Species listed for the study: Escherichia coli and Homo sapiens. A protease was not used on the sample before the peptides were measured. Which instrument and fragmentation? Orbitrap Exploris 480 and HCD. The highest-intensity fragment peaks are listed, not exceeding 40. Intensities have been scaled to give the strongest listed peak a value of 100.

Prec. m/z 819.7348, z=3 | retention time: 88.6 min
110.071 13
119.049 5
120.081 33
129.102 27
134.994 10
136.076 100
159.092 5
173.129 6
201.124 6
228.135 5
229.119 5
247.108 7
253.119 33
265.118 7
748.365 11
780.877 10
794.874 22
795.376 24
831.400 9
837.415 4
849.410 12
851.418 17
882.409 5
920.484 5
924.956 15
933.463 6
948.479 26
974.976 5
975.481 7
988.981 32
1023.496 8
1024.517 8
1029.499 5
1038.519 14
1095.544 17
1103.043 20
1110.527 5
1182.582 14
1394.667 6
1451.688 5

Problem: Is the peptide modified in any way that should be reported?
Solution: Yes. Modification entry: acetylation on the N-terminus.

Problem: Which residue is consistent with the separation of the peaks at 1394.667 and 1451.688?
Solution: The two peaks differ by 57.021; this matches glycine (G), residue mass 57.021.

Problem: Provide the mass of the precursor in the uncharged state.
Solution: Neutral mass = 3 × (m/z − 1.00728) = 2456.183 Da.

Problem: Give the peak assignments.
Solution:
  253.12 y2 +YA
  748.37 b6
  849.41 b7 +T
  948.48 b8 +V
  1095.54 b9 +F
  1182.58 b10 +S
  1394.67 b12 +PD
  1451.69 b13 +G
  794.87 b14^2 +H
  851.42 b15^2 +L
  924.96 b16^2 +F
  988.98 b17^2 +Q
  1038.52 b18^2 +V
  1103.04 b19^2 +E
  831.40 b7-H2O
  1029.50 b18-H2O^2
  265.12 a2
  920.48 a8
  173.13 int(TV-CO)
  201.12 int(TV)
  228.14 int(QV)
  229.12 int(VE)
  110.07 H immonium
  120.08 F immonium
  136.08 Y immonium
  795.38 b14^2 13C

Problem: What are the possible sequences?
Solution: (+42.01)-SYDRAITVFSPDGHLFQVEYA
Match confidence: 90%

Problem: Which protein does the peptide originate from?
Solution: Proteasome subunit alpha type-7 (PSMA7, O14818, Homo sapiens), residues 2 to 22.

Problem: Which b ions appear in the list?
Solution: b6, b7, b8, b9, b10, b12, b13, b14, b15, b16, b17, b18 and b19.

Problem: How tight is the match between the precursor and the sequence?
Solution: Taking 819.7289 as the calculated m/z, the error equals +7.2 ppm.